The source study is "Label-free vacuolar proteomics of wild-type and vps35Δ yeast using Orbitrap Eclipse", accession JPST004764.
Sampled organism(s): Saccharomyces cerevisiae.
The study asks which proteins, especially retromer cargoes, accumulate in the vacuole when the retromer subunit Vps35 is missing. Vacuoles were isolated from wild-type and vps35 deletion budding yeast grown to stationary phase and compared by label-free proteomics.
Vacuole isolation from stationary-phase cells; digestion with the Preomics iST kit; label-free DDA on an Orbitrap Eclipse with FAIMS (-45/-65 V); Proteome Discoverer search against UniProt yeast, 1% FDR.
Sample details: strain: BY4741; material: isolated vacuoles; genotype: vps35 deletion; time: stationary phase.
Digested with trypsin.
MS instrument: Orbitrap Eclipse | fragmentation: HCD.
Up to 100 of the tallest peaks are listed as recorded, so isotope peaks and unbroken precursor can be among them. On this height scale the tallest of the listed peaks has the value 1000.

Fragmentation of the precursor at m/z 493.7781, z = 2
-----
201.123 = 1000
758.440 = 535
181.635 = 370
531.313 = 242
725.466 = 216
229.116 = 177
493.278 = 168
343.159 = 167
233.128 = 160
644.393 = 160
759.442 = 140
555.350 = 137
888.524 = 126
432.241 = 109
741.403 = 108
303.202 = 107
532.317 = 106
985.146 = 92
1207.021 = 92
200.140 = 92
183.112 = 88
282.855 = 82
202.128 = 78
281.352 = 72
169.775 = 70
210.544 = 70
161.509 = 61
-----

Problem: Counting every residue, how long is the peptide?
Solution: Residues: 9.

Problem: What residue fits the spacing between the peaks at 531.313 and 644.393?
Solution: The spacing of 113.080 matches leucine or isoleucine (L/I), whose residue mass is 113.084.

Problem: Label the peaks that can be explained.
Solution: 303.202 y3, 432.241 y4, 531.313 y5, 644.393 y6, 758.440 y7, 229.116 b2, 343.159 b3, 741.403 y7-NH3, 201.123 a2, 202.128 a2+i, 532.317 y5+i, 759.442 y7+i

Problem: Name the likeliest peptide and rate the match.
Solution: DINIVEVGK - very strong

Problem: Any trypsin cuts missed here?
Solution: Zero missed sites.

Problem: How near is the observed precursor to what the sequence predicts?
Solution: The calculated value is m/z 493.7795, and the resulting error is -2.8 ppm.

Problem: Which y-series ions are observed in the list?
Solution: y3, y4, y5, y6 and y7.

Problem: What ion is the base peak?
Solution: m/z 201.123, ion a2, the first 2 residues (DI), charge 1+, minus CO.